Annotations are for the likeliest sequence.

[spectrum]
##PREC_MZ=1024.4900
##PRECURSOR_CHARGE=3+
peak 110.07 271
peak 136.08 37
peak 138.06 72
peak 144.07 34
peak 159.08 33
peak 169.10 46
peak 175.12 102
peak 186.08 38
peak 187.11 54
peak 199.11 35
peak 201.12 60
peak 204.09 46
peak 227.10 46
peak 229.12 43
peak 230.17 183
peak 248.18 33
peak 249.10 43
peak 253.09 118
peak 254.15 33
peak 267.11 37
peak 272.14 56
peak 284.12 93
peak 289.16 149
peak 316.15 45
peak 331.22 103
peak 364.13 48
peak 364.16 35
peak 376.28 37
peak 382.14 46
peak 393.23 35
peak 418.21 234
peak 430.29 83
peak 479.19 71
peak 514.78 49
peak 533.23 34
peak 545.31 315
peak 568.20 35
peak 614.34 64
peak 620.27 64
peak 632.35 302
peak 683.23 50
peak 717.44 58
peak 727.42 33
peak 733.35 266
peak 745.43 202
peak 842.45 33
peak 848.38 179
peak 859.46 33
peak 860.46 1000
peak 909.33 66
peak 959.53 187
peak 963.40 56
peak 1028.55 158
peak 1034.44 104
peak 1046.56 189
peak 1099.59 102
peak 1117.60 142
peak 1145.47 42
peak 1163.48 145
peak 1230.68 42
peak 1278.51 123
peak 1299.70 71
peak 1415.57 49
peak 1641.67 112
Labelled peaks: 175.12 [y1] | 289.16 [y2] | 418.21 [y3] | 533.23 [y4] | 620.27 [y5] | 733.35 [y6] | 848.38 [y7] | 963.40 [y8] | 1034.44 [y9] | 1163.48 [y10] | 1278.51 [y11] | 1415.57 [y12] | 1641.67 [y14] | 331.22 [b1] | 430.29 [b2] | 545.31 [b3] | 632.35 [b4] | 745.43 [b5] | 860.46 [b6] | 959.53 [b7] | 1046.56 [b8] | 1117.60 [b9] | 1230.68 [b10] | 272.14 [y2-NH3] | 1145.47 [y10-H2O] | 614.34 [b4-H2O] | 727.42 [b5-H2O] | 842.45 [b6-H2O] | 1028.55 [b8-H2O] | 1099.59 [b9-H2O] | 1299.70 [b11-H2O] | 717.44 [a5] | 159.08 [int(SA)] | 169.10 [int(VS-H2O)] | 187.11 [int(VS)] | 199.11 [int(PE-CO)] | 201.12 [int(SL)] | 227.10 [int(PE)] | 229.12 [int(LN[Deamidated])] | 249.10 [int(EH-H2O)] | 253.09 [int(HD)] | 267.11 [int(EH)] | 316.15 [int(N[Deamidated]SL)] | 364.13 [int(EHD-H2O)] | 364.16 [int(PEH)] | 382.14 [int(EHD)] | 479.19 [int(PEHD)] | 110.07 [imm(H)] | 230.17 [tag ion]
Top candidate: [TMT6plex]-TVN[Deamidated]SLN[Deamidated]VSAISIPEHDEADDISDENR (confident)
Elemental formula: C124[13C]4H204N33[15N]O53 | Theoretical neutral mass: 3070.4418 Da | Mass error: +2.1 ppm | Species: Mus musculus | Stretches of unproven order: S11-I12, P13-E14

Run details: Species: Mus musculus. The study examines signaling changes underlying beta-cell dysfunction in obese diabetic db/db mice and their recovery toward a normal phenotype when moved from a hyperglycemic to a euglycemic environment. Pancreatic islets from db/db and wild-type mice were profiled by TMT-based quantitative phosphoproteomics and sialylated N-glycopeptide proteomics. Sample conditions: strain: C57BL/6J; material: pancreatic islets.